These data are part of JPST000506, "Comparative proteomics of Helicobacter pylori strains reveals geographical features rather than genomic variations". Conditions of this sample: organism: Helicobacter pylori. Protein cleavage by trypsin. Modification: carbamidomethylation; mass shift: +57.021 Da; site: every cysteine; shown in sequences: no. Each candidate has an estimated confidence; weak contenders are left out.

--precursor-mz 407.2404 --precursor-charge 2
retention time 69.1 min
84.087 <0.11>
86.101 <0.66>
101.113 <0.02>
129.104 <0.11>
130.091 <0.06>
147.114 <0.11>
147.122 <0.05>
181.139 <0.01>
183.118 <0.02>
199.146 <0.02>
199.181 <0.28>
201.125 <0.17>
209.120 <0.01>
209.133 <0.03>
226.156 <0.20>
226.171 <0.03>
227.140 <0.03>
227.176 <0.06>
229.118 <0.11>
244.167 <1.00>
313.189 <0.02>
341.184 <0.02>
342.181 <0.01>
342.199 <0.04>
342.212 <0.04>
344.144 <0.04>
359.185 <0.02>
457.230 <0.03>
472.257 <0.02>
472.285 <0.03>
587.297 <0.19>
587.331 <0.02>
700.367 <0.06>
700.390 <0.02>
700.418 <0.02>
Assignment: IIDIDPK - highly likely, 85%
Modifications: none
Monoisotopic mass: 812.4644 Da
Precursor mass error: +2.3 ppm
Bond coverage: 5 of 6
Measured neutral mass: 812.466 Da
Residues the ladder does not order: I4-D5
Ion assignments:
244.167 → y2
199.181 → a2
226.156 → y2-18
587.297 → y5
201.125 → ID-28 internal
147.114 → y1
229.118 → ID internal
129.104 → y1-18
227.176 → b2
342.199 → b3
344.144 → DID internal
227.140 → y2-17
472.285 → y4
457.230 → IDID internal
700.390 → y6
341.184 → y3-18
342.181 → y6-17(2+)